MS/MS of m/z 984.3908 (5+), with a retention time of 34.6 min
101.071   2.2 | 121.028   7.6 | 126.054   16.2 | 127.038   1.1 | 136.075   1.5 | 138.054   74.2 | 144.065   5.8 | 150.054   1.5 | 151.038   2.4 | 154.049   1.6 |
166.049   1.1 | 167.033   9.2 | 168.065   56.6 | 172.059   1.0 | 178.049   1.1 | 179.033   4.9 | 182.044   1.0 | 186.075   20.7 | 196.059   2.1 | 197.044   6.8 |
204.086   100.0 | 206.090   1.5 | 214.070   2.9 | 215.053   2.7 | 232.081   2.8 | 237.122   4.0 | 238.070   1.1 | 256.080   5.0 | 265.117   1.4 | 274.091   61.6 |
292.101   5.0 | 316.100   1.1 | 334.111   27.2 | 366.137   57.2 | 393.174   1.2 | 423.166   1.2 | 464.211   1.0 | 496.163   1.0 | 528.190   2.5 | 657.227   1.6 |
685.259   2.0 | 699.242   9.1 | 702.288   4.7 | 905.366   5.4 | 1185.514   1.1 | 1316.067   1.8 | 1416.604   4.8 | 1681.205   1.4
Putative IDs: no peptide assigned
Observed mass: 4916.918 Da

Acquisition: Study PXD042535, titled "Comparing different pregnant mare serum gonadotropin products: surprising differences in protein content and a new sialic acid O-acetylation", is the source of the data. Sample: Equus caballus. The study compares the protein composition and the site-specific N-glycosylation of four commercial pregnant mare serum gonadotropin (equine chorionic gonadotropin) products by proteomics. Each product is one run, analysed for protein identification and glycopeptides. 50 µg of each product digested by modified FASP (3K MWCO filter, DTT reduction, iodoacetamide alkylation) with trypsin or GluC for 16 h, C18 ZipTip desalting; LC-MS/MS on Q Exactive. The sample: material: pregnant mare serum gonadotropin product; product: company B. Digestion: trypsin. Instrument | Q Exactive.